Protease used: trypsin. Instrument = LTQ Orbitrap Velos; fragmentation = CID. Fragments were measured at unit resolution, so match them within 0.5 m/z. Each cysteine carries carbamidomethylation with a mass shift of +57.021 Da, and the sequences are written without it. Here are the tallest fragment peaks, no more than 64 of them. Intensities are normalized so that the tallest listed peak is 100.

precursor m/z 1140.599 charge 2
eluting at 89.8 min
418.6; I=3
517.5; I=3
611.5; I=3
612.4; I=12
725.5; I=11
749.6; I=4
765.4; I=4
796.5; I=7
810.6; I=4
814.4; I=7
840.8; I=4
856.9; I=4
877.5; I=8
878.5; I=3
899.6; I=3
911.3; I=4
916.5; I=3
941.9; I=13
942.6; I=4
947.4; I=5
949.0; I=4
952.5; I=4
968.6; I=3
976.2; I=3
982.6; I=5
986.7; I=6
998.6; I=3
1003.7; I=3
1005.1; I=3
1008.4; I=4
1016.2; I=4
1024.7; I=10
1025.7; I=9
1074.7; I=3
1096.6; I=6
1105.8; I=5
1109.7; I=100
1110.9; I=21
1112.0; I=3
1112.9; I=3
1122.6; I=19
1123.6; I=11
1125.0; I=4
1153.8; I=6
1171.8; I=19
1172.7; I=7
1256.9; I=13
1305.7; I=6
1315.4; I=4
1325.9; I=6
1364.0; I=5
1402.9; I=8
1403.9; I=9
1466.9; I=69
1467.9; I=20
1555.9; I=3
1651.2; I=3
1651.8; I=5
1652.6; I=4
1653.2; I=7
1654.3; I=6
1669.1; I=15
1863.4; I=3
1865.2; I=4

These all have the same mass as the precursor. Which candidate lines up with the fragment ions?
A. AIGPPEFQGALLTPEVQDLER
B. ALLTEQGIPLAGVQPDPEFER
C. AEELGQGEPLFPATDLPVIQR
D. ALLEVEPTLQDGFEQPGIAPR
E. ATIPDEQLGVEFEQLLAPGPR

C, sequence AEELGQGEPLFPATDLPVIQR. The matched b and y ions number 2 for A, 1 for B, 16 for C, 2 for D and 5 for E.

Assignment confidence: firm
Fragment ions:
612.4	y_5
725.5	y_6
840.8	y_7
941.9	y_8
1109.7	y_10
1256.9	y_11
1466.9	y_13
1653.2	y_15
976.2	y_18(2+)
814.4	b_8
1024.7	b_10
1171.8	b_11
1555.9	b_15
1669.1	b_16
1865.2	b_18
611.5	b_6-NH3
796.5	b_8-H2O
1153.8	b_11-H2O
1651.8	b_16-NH3
1110.9	y_10 isotope
1172.7	b_11 isotope
1467.9	y_13 isotope
1654.3	y_15 isotope